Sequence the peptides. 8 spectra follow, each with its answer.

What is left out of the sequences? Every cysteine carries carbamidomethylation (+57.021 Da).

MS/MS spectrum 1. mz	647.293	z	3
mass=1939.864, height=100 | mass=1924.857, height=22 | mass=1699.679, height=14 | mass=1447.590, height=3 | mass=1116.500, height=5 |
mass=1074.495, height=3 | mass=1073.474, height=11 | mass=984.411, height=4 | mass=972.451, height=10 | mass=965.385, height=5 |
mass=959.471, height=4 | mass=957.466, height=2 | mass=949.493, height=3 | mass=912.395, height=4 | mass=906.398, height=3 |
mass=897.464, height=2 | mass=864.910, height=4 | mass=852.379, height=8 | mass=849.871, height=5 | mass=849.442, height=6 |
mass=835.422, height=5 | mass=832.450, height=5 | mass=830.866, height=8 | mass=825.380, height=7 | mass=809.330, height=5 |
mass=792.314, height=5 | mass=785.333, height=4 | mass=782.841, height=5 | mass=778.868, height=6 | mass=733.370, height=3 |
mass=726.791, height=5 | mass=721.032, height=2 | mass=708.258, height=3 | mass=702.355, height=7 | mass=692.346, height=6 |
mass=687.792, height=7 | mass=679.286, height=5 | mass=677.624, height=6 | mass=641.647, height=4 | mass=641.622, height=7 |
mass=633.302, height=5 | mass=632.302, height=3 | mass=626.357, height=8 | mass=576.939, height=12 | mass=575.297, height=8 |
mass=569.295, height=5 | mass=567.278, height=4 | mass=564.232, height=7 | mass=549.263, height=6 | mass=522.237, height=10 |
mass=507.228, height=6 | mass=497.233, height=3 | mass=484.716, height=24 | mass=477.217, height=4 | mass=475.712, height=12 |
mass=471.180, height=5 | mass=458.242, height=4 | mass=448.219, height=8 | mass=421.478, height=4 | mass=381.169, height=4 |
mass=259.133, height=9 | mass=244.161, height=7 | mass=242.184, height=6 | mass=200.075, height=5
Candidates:
- RWEEHETFFETGDTR - good, 90%
Backbone bonds with an ion: 4 of 14
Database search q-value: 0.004
Taxon: Mus musculus
Assigned peaks: 448.219: y4; 549.263: y5; 825.380: y7; 972.451: y8; 484.716: b7²⁺; 475.712: b7-H2O²⁺; 687.792: b10-NH3²⁺; 641.622: prec-NH3³⁺; 1939.864: prec

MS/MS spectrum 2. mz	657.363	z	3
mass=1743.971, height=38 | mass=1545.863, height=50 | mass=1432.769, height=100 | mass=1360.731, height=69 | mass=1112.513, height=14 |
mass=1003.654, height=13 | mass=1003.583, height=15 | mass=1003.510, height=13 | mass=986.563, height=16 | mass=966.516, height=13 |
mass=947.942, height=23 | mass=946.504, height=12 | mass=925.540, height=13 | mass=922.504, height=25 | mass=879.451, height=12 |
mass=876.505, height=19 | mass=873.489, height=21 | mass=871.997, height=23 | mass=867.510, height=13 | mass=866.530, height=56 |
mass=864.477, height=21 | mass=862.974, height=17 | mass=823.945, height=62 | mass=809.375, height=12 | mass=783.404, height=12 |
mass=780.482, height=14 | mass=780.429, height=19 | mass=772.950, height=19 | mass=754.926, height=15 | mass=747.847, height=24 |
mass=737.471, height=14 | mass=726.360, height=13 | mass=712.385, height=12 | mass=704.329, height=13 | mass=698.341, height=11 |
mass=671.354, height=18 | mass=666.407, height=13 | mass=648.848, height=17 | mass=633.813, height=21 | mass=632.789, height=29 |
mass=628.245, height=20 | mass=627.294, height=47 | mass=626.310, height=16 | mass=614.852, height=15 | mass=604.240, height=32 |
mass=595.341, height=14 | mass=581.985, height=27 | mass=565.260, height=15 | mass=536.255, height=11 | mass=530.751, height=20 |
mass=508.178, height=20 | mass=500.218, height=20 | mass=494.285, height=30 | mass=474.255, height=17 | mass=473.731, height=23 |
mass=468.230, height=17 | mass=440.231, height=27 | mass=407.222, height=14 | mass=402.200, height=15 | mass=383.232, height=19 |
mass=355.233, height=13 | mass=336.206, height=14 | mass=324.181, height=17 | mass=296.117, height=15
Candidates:
- LNPTLADELHSLLIHQR - good, 90%
Backbone bonds with an ion: 6 of 16
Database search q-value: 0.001
Taxon: Mus musculus
Assigned peaks: 440.231: y3; 666.407: y5; 866.530: y7; 1003.583: y8; 1360.731: y11; 871.997: y15²⁺; 986.563: y8-NH3; 614.852: y10-NH3²⁺; 862.974: y15-H2O²⁺

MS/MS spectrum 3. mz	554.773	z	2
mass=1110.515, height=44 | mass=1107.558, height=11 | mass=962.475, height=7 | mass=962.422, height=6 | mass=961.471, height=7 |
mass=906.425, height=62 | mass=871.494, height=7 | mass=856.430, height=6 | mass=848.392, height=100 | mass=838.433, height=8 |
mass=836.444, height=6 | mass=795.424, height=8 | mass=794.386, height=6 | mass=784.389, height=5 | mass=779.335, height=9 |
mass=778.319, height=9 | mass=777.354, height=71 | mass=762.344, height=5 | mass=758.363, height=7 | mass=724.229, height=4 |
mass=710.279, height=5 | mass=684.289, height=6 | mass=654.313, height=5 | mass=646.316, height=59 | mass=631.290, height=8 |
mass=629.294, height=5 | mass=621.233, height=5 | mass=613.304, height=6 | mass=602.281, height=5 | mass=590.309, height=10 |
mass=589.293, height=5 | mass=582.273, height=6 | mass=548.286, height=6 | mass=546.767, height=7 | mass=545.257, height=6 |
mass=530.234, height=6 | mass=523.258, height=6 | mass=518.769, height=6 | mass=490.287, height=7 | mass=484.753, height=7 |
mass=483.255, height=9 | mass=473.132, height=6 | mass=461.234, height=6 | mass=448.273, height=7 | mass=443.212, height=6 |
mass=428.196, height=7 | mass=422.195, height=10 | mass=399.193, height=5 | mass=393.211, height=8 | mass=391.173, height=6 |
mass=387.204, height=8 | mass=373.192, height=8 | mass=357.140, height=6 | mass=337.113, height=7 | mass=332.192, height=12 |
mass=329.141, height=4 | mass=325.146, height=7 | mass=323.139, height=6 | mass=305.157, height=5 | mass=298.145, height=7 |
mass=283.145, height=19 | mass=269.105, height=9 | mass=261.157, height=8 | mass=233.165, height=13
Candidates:
- FLAMGQGQEK - firm, 99%
Backbone bonds with an ion: 7 of 9
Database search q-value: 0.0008
Taxon: Mus musculus
Assigned peaks: 461.234: y4; 589.293: y5; 646.316: y6; 777.354: y7; 848.392: y8; 961.471: y9; 261.157: b2; 332.192: b3; 962.422: b9; 629.294: y6-NH3; 631.290: b6-NH3; 233.165: a2; 373.192: int(LAMG); 962.475: y9 M+1

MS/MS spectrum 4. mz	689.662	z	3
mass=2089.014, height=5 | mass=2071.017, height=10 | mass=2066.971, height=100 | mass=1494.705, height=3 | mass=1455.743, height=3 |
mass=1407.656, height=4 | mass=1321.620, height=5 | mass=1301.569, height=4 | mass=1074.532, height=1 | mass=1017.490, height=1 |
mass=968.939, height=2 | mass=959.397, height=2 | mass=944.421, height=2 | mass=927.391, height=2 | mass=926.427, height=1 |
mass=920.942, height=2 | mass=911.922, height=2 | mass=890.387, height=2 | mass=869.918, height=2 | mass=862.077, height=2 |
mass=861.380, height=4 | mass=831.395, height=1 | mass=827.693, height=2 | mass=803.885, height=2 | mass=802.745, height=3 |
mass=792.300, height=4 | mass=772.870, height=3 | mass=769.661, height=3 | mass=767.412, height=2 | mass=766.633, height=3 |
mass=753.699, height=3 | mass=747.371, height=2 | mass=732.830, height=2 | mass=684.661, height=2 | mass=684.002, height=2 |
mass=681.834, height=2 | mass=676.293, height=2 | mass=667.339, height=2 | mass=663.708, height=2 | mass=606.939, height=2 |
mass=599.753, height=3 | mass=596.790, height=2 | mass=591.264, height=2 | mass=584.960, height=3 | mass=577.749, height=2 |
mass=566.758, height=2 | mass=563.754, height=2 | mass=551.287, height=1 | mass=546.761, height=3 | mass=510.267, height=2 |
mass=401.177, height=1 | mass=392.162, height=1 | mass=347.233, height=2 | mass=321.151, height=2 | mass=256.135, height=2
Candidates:
- [Gln->pyro-Glu]-QSGPGLHNQDHFYQQVTK - good, 90%
Backbone bonds with an ion: 6 of 17
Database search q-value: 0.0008
Taxon: Mus musculus
Assigned peaks: 347.233: y3; 1407.656: y11; 772.870: y12²⁺; 577.749: b11²⁺; 1301.569: b12; 732.830: b13²⁺; 926.427: y16-NH3²⁺; 392.162: b5-H2O; 2066.971: prec

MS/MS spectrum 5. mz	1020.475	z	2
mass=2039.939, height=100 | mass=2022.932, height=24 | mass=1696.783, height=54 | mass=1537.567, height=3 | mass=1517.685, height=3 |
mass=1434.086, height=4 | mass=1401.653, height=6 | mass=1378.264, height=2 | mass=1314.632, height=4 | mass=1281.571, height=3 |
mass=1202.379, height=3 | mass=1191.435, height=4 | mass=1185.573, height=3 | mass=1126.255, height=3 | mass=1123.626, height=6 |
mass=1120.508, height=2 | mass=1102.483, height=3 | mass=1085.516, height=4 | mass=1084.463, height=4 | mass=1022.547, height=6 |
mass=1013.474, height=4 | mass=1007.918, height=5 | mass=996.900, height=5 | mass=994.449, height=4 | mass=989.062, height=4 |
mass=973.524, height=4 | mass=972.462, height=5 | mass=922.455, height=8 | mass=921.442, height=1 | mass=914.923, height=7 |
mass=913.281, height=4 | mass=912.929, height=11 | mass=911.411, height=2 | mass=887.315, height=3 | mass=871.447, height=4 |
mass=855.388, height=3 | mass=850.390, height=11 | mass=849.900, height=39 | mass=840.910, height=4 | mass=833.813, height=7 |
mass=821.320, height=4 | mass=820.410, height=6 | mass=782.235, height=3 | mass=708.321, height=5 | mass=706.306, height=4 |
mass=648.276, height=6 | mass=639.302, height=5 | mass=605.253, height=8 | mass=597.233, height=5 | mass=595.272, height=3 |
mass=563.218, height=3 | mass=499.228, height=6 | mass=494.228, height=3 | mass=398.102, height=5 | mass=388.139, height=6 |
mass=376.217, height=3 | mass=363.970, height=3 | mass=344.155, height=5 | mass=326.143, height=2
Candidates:
- QSQPPTSETYTLDSEGATK - good, 90%
Backbone bonds with an ion: 8 of 18
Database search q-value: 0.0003
Taxon: Mus musculus
Assigned peaks: 376.217: y4; 820.410: y8; 921.442: y9; 1185.573: y11; 1314.632: y12; 1401.653: y13; 1696.783: y16; 912.929: y17²⁺; 344.155: b3; 639.302: b6; 855.388: b8; 326.143: b3-H2O; 708.321: b7-H2O; 1102.483: b10-NH3; 1517.685: b14-H2O; 2039.939: prec

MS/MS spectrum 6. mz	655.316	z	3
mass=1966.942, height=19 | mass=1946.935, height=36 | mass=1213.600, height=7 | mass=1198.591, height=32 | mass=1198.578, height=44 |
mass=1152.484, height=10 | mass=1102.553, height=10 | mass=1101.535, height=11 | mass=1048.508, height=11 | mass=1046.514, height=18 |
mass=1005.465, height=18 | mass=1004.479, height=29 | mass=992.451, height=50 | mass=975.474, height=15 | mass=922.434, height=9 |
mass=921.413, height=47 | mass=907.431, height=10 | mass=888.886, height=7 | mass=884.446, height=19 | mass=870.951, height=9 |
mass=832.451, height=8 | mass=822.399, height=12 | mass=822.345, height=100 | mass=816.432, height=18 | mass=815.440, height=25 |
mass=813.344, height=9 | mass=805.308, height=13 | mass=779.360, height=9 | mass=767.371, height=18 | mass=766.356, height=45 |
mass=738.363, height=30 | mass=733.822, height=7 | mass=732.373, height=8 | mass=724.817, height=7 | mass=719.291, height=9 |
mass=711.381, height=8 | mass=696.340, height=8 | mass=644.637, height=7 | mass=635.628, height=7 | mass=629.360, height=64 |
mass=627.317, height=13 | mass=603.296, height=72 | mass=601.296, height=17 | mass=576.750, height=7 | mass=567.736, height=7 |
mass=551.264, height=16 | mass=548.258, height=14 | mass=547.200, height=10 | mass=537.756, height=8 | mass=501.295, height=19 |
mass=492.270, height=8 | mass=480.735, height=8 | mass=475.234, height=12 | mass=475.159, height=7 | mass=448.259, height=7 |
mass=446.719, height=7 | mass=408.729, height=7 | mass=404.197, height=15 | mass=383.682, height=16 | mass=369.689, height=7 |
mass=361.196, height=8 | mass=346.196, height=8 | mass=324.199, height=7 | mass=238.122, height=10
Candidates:
- RGFNQYPPPTLKDDCR - good, 90%
Backbone bonds with an ion: 7 of 15
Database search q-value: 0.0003
Taxon: Mus musculus
Assigned peaks: 907.431: y7; 1004.479: y8; 1101.535: y9; 551.264: y9²⁺; 1198.591: y10; 361.196: b3; 475.234: b4; 238.122: b4²⁺; 603.296: b5; 766.356: b6; 383.682: b6²⁺; 480.735: b8²⁺; 547.200: y4-H2O; 627.317: b11-H2O²⁺; 738.363: a6

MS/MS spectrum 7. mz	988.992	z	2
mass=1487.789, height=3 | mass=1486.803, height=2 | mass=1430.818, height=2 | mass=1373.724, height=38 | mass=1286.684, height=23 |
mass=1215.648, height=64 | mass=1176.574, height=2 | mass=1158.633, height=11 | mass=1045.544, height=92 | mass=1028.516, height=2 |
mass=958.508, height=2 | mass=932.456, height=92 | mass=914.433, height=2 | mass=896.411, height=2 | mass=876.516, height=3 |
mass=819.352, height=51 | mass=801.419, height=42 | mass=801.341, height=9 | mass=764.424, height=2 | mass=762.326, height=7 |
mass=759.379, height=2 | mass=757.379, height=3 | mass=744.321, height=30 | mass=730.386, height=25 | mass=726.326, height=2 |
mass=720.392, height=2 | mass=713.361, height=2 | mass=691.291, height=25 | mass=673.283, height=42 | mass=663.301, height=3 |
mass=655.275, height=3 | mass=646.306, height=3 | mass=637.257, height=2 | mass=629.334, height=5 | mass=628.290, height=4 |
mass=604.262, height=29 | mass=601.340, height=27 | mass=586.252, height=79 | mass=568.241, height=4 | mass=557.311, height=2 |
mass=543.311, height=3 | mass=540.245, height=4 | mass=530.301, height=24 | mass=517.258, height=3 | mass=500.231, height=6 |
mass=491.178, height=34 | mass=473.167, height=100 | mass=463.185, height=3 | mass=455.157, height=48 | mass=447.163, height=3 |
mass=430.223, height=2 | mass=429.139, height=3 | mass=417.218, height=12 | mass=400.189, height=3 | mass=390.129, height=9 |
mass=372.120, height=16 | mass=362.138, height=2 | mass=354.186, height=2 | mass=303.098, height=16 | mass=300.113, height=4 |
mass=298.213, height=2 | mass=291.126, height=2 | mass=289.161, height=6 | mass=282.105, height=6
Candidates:
- [Acetyl]-MESTLSAGIIMAEALQNR - firm, 99%
Backbone bonds with an ion: 13 of 17
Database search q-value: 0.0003
Taxon: Mus musculus
Assigned peaks: 289.161: y2; 417.218: y3; 530.301: y4; 601.340: y5; 730.386: y6; 801.419: y7; 1158.633: y10; 1215.648: y11; 1286.684: y12; 1373.724: y13; 1486.803: y14; 303.098: b2; 390.129: b3; 491.178: b4; 604.262: b5; 691.291: b6; 762.326: b7; 819.352: b8; 1176.574: b11; 400.189: y3-NH3; 713.361: y6-NH3; 1028.516: y9-NH3; 372.120: b3-H2O; 473.167: b4-H2O; 586.252: b5-H2O; 673.283: b6-H2O; 744.321: b7-H2O; 801.341: b8-H2O; 914.433: b9-H2O; 362.138: a3; 463.185: a4; 663.301: a6

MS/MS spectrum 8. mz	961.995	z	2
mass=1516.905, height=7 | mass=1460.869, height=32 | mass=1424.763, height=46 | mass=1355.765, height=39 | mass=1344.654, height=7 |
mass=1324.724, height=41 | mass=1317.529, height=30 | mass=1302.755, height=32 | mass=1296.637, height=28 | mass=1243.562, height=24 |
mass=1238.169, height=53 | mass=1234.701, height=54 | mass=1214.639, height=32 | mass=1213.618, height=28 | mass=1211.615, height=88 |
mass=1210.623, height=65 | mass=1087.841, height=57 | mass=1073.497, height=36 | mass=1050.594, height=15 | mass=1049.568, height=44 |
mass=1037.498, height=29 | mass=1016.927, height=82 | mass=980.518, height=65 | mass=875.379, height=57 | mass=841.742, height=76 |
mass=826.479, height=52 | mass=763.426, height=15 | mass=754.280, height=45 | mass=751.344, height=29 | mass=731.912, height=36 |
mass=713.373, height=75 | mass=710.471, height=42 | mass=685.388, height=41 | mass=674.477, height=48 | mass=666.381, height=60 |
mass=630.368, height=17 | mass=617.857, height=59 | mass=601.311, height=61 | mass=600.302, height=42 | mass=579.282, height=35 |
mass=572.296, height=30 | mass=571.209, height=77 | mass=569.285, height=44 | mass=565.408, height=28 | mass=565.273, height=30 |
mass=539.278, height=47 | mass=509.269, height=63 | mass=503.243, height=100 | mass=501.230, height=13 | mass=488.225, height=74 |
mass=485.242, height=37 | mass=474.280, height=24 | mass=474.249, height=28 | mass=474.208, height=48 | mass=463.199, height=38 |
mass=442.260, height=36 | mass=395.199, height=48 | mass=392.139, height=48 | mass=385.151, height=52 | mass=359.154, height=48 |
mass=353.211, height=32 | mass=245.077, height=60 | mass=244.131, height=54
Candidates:
- DGVSAAVICAELASFLATK - good, 90%
Backbone bonds with an ion: 8 of 18
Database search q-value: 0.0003
Taxon: Mus musculus
Assigned peaks: 666.381: y6; 1050.594: y10; 1210.623: y11; 359.154: b4; 501.230: b6; 600.302: b7; 713.373: b8; 1073.497: b11; 1344.654: b14; 244.131: a3; 685.388: a8

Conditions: Sampled organism(s): Mus musculus. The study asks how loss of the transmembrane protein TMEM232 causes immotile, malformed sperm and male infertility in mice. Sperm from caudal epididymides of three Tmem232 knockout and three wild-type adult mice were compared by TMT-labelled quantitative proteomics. The protein sample was treated with trypsin for digestion. Measured on timsTOF Pro. Fragments with a clear isotope pattern were recalculated as singly charged ions.